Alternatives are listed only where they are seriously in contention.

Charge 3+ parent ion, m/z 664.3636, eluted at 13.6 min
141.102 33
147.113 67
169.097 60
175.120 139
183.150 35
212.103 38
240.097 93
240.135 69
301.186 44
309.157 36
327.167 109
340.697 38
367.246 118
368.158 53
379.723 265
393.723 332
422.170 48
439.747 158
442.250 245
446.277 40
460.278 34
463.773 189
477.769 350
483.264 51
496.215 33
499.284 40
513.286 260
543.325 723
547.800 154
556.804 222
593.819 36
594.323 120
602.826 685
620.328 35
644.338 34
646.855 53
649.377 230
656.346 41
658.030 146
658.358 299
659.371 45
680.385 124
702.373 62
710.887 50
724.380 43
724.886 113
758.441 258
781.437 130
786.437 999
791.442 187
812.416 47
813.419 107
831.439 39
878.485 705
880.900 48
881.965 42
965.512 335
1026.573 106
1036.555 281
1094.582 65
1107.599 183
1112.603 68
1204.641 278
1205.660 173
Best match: PIRPGQHPAASPTHPSAIR via the M+1 peak (prob. 90%)
PTMs: none
Chemical formula: C87H140N30O24
Calculated mass: 1989.0657 Da
Bonds covered: 12 of 18
Protein: Kinesin-1 heavy chain (KIF5B, P33176)
Order not fixed by the main ion series: P1-R3, P4-Q6, S16-I18
Interpreted peaks:
mz,ion
175.120,y1
446.277,y4
543.325,y5
680.385,y6
340.697,y6^2
781.437,y7
878.485,y8
439.747,y8^2
965.512,y9
483.264,y9^2
1036.555,y10
1107.599,y11
1204.641,y12
602.826,y12^2
812.416,y16^2
367.246,b3
649.377,b6
786.437,b7
393.723,b7^2
442.250,b8^2
477.769,b9^2
513.286,b10^2
1112.603,b11
556.804,b11^2
724.380,b14^2
593.819,y12-18^2
881.965,y17-17^2
1094.582,b11-18
547.800,b11-18^2
646.855,b13-18^2
183.150,a2
758.441,a7
658.030,precursor-18^3
658.358,precursor-17^3
141.102,int(PA-28)
169.097,int(PA)
240.135,int(PAA)
327.167,int(PAAS)
594.323,y12-18^2+i
724.886,b14^2+i

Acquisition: The sample originates from Homo sapiens. Fragmentation was done with HCD.